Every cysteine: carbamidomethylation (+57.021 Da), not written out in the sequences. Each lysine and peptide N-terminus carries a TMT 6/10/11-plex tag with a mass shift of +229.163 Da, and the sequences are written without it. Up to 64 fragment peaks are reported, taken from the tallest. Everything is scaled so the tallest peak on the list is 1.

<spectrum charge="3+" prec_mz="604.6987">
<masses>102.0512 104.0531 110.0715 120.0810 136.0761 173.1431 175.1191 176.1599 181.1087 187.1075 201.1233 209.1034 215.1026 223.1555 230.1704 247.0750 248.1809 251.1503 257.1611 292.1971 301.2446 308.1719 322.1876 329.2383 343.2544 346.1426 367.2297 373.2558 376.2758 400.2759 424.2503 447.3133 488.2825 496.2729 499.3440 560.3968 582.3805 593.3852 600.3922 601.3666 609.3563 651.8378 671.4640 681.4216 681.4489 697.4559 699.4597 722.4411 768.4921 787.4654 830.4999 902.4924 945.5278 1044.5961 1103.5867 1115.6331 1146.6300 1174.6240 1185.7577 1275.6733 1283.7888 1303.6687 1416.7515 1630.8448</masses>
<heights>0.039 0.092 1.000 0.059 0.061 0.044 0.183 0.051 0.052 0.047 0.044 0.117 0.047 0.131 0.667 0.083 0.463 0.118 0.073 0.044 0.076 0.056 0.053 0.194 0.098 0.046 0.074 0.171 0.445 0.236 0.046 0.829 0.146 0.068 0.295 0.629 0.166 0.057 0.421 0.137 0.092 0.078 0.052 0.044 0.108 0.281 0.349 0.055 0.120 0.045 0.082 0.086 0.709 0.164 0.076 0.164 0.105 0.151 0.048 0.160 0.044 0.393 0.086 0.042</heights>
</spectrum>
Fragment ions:
110.0715,H immonium
447.3133,y2
945.5278,b7
230.1704,cleaved tag
560.3968,y3
376.2758,y1
600.3922,b4
699.4597,b5
499.3440,b3
697.4559,y4
400.2759,b2
329.2383,b1
582.3805,b4-H2O
1044.5961,b8
1115.6331,b9
223.1555,int(HL-CO)
768.4921,y5
251.1503,int(HL)
209.1034,int(AH)
681.4489,b5-H2O
104.0531,M immonium
247.0750,int(MD)
830.4999,b6
301.2446,a1
308.1719,int(VAH)
322.1876,int(AHL)
181.1087,int(AH-CO)
671.4640,a5
187.1075,int(DV-CO)
215.1026,int(DV)
346.1426,int(VMD)
201.1233,int(VT)
Proposed peptide: VAVTVMDVAHLAK (prob. 0.99)
Molecular formula: C76[13C]8H144N18[15N]2O21S
Source protein: RRP12-like protein (RRP12, Q5JTH9)
Position in protein: 968-980
Taxon: Homo sapiens
Precursor neutral mass: 1811.074 Da
Stretches of unproven order: none

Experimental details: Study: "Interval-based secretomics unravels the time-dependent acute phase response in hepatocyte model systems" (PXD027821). This one is from Homo sapiens. Secretomes dried, processed by SP3, digested with trypsin/LysC, TMT-labelled, pooled, high-pH reversed-phase fractionated into 8 fractions; nanoLC C18 50 cm, DDA on Q Exactive Plus or Orbitrap Fusion Lumos. The sample was digested using trypsin.